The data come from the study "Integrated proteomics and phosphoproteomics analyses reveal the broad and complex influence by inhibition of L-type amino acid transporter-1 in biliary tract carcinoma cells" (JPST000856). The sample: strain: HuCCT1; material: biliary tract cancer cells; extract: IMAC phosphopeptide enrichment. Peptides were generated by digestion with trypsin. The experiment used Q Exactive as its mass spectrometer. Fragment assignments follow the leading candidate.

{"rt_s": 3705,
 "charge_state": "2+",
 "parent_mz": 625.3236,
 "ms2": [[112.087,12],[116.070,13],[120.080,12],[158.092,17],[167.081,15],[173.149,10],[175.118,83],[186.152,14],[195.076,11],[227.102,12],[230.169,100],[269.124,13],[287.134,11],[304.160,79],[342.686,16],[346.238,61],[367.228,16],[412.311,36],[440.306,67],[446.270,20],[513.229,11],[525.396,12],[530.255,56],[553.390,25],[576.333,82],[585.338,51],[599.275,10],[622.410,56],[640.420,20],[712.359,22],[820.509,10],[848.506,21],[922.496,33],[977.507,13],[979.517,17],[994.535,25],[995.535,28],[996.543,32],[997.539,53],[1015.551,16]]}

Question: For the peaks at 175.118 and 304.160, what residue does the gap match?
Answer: The difference is 129.042, which corresponds to glutamate (E), residue mass 129.043.

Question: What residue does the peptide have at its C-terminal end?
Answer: Arginine, i.e. R.

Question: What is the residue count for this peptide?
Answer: It has 8 residues.

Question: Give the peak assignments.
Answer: 112.087 = Imm-R-NH3, 158.092 = y1-NH3, 175.118 = y1, 227.102 = internal PE, 230.169 = cleaved tag, 287.134 = y2-NH3, 304.160 = y2, 412.311 = a2, 440.306 = b2, 513.229 = y4-NH3, 525.396 = a3, 530.255 = y4, 553.390 = b3, 576.333 = prec-H3PO4^2+, 599.275 = y5-H3PO4, 622.410 = b4-H3PO4, 712.359 = y6-H3PO4, 848.506 = b6-H3PO4

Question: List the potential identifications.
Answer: [TMT6plex]-PLLS[Phospho]PEER, 99%

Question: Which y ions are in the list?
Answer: y1, y2 and y4.

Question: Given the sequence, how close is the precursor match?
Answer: The calculated m/z comes out at 625.3232, for an error of +0.7 ppm.

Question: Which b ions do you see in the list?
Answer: b2 and b3.

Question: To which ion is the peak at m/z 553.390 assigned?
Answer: At m/z 553.390 the ion is b3, which denotes the first 3 residues (PLL), charge 1+.